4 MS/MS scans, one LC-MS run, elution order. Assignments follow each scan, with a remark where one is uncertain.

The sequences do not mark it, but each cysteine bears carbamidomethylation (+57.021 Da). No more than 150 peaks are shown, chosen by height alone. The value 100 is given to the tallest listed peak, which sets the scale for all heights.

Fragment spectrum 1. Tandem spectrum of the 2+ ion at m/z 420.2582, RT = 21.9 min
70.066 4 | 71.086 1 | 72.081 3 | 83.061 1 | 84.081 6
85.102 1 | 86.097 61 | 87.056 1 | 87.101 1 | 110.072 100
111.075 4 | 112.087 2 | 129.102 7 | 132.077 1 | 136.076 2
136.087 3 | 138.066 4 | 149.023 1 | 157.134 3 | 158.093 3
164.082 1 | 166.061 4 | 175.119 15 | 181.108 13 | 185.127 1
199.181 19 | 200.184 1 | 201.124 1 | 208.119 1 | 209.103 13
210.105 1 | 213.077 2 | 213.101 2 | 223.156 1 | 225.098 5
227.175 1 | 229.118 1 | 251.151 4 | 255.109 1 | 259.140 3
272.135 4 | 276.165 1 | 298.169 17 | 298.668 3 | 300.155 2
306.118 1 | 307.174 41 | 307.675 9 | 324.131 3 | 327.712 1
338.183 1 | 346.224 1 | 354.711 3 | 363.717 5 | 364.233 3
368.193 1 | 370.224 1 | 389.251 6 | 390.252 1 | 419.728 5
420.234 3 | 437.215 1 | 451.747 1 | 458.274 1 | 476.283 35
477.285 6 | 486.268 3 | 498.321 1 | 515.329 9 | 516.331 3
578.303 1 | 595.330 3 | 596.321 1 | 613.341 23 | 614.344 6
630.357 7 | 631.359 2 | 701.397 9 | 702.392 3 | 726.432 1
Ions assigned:
175.119 → y1
276.165 → y2
389.251 → y3
476.283 → y4
613.341 → y5
307.174 → y5++
726.432 → y6
363.717 → y6++
227.175 → b2
364.233 → b3
158.093 → y1-NH3
259.140 → y2-NH3
458.274 → y4-H2O
595.330 → y5-H2O
298.169 → y5-H2O++
354.711 → y6-H2O++
346.224 → b3-H2O
199.181 → a2
201.124 → int. SL
223.156 → int. IH-CO
225.098 → int. HS
251.151 → int. IH
338.183 → int. IHS
86.097 → imm. L/I
110.072 → imm. H
112.087 → imm. R-NH3
87.101 → imm. L/I isotope
111.075 → imm. H isotope
200.184 → a2 isotope
298.668 → y5-H2O++ isotope
307.675 → y5++ isotope
390.252 → y3 isotope
477.285 → y4 isotope
614.344 → y5 isotope
Peptide: IIHSLTR - 0.95
PTMs: none | Elemental formula: C37H66N12O10 | Mass error: -0.8 ppm | Bond coverage: 6 of 6 | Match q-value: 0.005 | Order taken from the database: none
Likely also present: HADLLNR/2 at m/z 419.73, with b2 209.103, b3 324.131, b4 437.215, y4 515.329, y5 630.357, y6 701.397

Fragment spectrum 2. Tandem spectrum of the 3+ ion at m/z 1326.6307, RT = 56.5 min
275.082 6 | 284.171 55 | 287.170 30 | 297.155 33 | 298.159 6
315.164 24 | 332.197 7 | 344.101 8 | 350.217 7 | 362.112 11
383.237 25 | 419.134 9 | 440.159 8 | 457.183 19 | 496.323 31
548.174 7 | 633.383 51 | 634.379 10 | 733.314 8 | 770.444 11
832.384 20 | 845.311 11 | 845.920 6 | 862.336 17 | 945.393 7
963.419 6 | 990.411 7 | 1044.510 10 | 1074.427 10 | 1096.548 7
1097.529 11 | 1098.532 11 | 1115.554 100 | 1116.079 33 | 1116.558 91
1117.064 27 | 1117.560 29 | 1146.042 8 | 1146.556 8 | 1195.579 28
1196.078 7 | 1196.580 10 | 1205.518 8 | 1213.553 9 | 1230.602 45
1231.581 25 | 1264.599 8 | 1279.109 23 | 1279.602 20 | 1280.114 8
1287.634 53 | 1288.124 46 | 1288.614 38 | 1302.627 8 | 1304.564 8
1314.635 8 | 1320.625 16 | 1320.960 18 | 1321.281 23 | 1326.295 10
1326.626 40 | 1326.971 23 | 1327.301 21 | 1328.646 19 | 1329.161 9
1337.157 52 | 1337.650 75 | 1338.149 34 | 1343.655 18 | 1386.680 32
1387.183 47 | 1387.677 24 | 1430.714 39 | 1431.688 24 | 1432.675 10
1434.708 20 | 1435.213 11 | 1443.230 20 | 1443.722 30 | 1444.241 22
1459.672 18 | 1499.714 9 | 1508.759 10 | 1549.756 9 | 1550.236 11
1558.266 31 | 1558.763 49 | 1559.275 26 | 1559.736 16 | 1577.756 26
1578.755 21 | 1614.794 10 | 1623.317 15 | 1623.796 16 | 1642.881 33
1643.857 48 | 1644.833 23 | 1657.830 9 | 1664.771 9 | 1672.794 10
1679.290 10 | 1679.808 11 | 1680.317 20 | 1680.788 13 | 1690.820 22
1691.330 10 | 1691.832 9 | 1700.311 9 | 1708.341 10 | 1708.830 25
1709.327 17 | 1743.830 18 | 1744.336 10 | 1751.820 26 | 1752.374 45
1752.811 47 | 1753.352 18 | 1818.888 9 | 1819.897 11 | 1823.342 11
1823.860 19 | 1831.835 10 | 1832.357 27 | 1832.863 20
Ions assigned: none
Peptide: unassigned

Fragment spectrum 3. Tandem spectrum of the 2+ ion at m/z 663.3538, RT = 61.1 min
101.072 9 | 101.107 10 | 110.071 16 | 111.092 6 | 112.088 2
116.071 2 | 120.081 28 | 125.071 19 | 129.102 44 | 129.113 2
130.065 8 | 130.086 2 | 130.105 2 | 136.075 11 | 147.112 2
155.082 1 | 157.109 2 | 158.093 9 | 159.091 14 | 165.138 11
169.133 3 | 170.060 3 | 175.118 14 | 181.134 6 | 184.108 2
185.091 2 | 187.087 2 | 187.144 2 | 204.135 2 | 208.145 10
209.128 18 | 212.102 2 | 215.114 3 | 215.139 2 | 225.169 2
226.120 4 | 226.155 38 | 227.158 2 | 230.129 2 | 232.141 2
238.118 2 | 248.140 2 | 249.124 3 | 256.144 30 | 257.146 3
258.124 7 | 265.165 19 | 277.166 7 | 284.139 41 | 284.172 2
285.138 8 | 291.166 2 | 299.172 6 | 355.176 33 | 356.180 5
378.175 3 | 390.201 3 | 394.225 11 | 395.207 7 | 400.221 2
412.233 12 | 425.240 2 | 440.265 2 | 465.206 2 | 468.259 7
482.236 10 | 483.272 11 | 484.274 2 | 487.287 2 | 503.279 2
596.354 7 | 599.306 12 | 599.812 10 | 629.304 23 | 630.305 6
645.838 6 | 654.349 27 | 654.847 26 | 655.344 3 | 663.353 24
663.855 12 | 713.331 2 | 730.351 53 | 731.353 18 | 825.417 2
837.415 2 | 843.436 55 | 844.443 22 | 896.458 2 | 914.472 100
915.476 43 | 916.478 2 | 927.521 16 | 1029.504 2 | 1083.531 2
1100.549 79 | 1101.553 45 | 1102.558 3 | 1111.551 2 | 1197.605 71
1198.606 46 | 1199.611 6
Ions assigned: none
Peptide: not identified

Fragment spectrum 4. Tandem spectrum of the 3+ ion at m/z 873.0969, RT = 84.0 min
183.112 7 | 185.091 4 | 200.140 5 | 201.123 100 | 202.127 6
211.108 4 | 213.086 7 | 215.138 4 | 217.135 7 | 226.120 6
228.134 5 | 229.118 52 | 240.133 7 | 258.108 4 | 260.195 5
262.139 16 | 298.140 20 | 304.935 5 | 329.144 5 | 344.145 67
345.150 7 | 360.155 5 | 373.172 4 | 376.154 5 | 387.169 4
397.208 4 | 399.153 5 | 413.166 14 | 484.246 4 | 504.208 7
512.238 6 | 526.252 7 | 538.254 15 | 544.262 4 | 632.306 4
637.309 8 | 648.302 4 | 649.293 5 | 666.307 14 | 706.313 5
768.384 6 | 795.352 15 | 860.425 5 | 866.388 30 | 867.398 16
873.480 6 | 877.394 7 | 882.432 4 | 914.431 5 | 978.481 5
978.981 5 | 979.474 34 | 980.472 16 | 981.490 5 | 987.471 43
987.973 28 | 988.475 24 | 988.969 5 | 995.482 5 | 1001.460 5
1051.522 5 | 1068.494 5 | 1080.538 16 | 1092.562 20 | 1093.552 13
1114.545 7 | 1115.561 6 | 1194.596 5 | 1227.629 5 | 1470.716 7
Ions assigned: none
Peptide: unassigned

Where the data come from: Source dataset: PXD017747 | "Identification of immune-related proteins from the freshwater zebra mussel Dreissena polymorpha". Source organism: Dreissena polymorpha. Cleavage enzyme: trypsin. Data were collected on Q Exactive HF.